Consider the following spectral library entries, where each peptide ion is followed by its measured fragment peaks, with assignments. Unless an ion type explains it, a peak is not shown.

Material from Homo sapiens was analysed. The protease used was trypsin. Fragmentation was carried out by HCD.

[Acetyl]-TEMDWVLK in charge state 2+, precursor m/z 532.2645
116.072 23 a1
129.103 40 y1-H2O
130.088 36 y1-NH3
144.067 38 b1
147.114 83 y1
159.093 52 immonium W
255.100 65 b2-H2O
260.199 89 y2
273.110 11 b2
358.110 16 EMD-H2O internal
359.268 57 y3
376.119 11 EMD internal
401.185 26 DWV internal
433.158 30 MDW internal
519.182 15 b4
545.350 54 y4
562.200 10 EMDW internal
660.377 100 y5
791.418 94 y6
902.448 20 y7-H2O
920.462 48 y7
Confidence: confident, 99%